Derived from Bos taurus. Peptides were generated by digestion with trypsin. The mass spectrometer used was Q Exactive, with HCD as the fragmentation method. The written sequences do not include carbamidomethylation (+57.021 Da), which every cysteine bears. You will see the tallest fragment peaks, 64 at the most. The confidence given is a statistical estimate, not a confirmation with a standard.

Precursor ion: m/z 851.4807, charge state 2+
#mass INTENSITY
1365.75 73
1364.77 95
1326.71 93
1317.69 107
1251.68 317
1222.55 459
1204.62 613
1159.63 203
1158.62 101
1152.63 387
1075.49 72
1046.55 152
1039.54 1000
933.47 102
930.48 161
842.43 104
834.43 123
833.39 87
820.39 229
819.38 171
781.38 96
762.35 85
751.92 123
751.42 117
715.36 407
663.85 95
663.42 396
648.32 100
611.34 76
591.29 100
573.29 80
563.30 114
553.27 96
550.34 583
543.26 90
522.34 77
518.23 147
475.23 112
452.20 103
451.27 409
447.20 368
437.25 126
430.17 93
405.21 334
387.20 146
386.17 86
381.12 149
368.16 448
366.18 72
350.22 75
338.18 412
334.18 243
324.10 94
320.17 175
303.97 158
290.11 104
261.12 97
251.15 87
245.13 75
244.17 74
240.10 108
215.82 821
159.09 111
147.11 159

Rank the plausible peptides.
ISHLVLPVQPENDLK 99%

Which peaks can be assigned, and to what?
147.11 is y1, 715.36 is y6, 1039.54 is y9, 1152.63 is y10, 1251.68 is y11, 1364.77 is y12, 751.42 is y13++, 338.18 is b3, 451.27 is b4, 550.34 is b5, 663.42 is b6, 320.17 is b3-H2O, 522.34 is a5, 350.22 is internal-HLV, 437.25 is internal-SHLV, 751.92 is y13++ isotope